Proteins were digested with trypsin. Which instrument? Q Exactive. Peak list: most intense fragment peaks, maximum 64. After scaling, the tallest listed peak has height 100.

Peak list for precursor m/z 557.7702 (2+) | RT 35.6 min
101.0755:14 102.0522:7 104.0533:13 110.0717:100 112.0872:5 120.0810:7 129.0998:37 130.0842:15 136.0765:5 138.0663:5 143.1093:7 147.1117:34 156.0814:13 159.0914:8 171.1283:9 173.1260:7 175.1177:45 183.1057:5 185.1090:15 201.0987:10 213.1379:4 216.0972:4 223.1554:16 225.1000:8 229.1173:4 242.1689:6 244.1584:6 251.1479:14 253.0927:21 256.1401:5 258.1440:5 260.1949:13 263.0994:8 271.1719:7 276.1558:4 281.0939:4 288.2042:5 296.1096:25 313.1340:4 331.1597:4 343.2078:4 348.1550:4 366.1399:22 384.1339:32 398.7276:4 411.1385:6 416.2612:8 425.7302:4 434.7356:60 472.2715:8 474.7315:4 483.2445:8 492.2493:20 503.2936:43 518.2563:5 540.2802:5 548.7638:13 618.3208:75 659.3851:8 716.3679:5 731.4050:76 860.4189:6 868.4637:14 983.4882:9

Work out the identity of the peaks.
104.0533 M immonium
110.0717 H immonium
112.0872 R-NH3 immonium
175.1177 y_1
216.0972 SQ internal
223.1554 HL-CO internal
225.1000 DH-CO internal
229.1173 LD internal
251.1479 HL internal
253.0927 DH internal
288.2042 y_2
384.1339 b_3
416.2612 y_3
425.7302 y_7-H2O^2
434.7356 y_7^2
483.2445 y_8-H2O^2
492.2493 y_8^2
503.2936 y_4
548.7638 p-H2O^2
618.3208 y_5
731.4050 y_6
868.4637 y_7
983.4882 y_8

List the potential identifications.
MDHLDSQIR
Match probability: 99%